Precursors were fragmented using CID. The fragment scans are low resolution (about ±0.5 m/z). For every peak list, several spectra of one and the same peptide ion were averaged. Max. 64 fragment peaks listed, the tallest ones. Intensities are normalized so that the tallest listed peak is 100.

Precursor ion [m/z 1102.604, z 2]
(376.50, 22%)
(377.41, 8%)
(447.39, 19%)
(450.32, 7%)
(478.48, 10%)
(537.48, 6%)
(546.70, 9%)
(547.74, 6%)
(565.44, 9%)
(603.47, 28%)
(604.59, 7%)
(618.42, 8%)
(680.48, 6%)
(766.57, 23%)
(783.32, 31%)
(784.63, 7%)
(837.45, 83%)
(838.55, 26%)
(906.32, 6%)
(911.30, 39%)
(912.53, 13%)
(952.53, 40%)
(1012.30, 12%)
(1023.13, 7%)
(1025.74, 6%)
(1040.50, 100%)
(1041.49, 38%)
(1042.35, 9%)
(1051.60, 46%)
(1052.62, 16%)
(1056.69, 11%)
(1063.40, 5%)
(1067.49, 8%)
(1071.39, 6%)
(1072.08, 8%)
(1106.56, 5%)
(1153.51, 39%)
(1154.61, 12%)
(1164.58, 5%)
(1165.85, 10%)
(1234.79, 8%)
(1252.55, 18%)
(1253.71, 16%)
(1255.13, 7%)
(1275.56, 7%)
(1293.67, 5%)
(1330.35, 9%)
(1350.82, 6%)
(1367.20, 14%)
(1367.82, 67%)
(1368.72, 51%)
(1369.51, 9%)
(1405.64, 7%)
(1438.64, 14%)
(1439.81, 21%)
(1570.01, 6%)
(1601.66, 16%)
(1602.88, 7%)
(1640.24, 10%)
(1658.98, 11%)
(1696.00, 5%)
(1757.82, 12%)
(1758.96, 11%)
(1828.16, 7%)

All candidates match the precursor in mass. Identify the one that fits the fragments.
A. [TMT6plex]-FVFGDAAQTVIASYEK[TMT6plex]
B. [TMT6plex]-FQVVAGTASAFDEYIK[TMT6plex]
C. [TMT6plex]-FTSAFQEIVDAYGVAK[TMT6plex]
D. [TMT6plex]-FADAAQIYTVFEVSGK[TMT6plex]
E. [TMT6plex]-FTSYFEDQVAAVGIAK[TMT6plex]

Answer: C

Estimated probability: 99%
Interpreted peaks: 376.50: y1, 447.39: y2, 450.32: a2, 478.48: b2, 537.48: a3, 565.44: b3, 603.47: y4, 604.59: y4+i, 618.42: b4-H2O, 766.57: y5, 783.32: b5, 837.45: y6, 838.55: y6+i, 911.30: b6, 952.53: y7, 1012.30: a7, 1040.50: b7, 1041.49: b7+i, 1051.60: y8, 1052.62: y8+i, 1153.51: b8, 1154.61: b8+i, 1164.58: y9, 1234.79: b9-H2O, 1252.55: b9, 1253.71: b9+i, 1275.56: y10-H2O, 1293.67: y10, 1350.82: b10-NH3, 1367.82: b10, 1368.72: b10+i, 1438.64: b11, 1601.66: b12, 1658.98: b13, 1757.82: b14, 1758.96: b14+i, 1828.16: y15